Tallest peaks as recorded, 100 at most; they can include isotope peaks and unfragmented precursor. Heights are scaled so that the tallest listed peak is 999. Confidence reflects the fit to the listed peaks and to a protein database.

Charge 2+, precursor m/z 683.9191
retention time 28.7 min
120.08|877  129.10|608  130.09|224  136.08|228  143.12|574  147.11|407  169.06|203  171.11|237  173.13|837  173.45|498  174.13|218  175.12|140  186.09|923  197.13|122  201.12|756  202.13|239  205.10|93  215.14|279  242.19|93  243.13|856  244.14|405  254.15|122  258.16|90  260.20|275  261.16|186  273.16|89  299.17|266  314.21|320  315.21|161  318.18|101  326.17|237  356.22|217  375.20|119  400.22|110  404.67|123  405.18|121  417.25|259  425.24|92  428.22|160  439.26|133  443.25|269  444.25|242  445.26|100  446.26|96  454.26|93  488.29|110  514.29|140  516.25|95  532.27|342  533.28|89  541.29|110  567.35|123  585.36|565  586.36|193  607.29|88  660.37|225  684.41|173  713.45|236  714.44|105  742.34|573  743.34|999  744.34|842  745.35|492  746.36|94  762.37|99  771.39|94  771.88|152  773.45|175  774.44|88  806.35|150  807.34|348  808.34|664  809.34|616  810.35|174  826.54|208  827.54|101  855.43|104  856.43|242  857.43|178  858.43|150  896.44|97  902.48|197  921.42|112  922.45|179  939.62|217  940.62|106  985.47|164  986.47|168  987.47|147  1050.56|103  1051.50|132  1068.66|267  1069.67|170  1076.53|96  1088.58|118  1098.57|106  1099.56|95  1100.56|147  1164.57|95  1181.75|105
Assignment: GQIELLKPVEIK (prob. 99%)
Modifications: none
Formula: C63H111N15O18
Calculated monoisotopic mass: 1365.8232 Da
Precursor mass error: +0.4 ppm
Share of listed intensity explained: 24%
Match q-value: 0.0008
Order taken from the database: G1-Q2, P8-E10
Interpreted peaks: y1 = 147.11, y2 = 260.20, y5 = 585.36, y6 = 713.45, y7 = 826.54, y8 = 939.62, y9 = 1068.66, y10 = 1181.75, b2 = 186.09, b3 = 299.17, b4 = 428.22, b5 = 541.29, y1-H2O = 129.10, y1-NH3 = 130.09, y5-H2O = 567.35, b2-NH3 = 169.06, internal-PVE = 326.17, internal-IEL = 356.22, internal-KPVE = 454.26, y5 M+1 = 586.36, y7 M+1 = 827.54, y8 M+1 = 940.62, y9 M+1 = 1069.67

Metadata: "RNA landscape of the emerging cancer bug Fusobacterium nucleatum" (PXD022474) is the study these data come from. The sample analysed here came from Fusobacterium nucleatum subsp. nucleatum ATCC 23726. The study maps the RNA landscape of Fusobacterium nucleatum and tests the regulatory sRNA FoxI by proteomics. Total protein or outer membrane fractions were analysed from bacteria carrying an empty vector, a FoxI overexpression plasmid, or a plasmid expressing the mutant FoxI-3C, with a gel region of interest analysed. Sample conditions: strain: ATCC 23726. Enzymatic digestion was performed using trypsin. The peptide ions were fragmented by HCD; the mass spectrometer was Orbitrap Fusion.